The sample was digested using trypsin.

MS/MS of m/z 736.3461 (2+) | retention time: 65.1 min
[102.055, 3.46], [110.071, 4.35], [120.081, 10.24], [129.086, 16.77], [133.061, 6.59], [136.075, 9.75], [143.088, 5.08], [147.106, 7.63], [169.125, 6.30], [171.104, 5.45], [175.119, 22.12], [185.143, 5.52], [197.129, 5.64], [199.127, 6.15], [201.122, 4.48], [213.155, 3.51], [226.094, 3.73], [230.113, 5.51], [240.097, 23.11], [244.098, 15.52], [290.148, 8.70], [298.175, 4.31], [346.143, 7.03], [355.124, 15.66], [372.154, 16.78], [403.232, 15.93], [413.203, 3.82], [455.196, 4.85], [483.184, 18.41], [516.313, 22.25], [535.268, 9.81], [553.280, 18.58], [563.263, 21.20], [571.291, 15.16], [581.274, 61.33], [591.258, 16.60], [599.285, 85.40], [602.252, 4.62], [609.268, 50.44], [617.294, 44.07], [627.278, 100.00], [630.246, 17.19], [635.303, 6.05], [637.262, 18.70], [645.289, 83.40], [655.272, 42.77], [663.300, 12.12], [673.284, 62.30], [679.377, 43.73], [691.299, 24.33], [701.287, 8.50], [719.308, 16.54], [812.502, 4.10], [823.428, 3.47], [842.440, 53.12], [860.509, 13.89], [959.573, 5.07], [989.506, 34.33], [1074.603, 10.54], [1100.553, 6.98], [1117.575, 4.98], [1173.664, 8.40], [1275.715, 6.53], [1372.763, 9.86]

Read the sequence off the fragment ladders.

For the precursor at m/z 736.3461 in charge state 2+, the neutral mass is 1470.678 Da.

y ions read from the C-terminal end; the starting point is water plus a proton (19.018):
y1 175.119: +156.101 = R
y2 290.148: +115.029 = D
y3 403.232: +113.084 = L/I
y4 516.313: +113.081 = L/I
y5 679.377: +163.064 = Y
y6 842.440: +163.063 = Y
y7 989.506: +147.066 = F
y8 1117.575: +128.069 = Q
What is left from the last y ion to MH+: 354.11 = a gap of unknown composition

b ions, from the N-terminus, starting at a proton (1.007):
b? 240.097: +239.090 = a gap of unknown composition
b? 355.124: +115.027 = D
b? 483.184: +128.060 = Q
b? 630.246: +147.062 = F

Partial sequence: <gap 239.090>DQFYYLLDR. Read L as L or I.

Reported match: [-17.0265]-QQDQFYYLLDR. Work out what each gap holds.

239.090: [-17.0265]-QQ, 239.091 by calculation
Calculated mass 1470.678 Da; observed 1470.678 Da.

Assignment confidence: 99%
Identified fragments: 175.12 -> y1; 290.15 -> y2; 403.23 -> y3; 516.31 -> y4; 679.38 -> y5; 842.44 -> y6; 989.51 -> y7; 1117.58 -> y8; 240.10 -> b2; 355.12 -> b3; 483.18 -> b4; 630.25 -> b5; 1100.55 -> y8-NH3; 602.25 -> a5; 120.08 -> immonium F; 136.08 -> immonium Y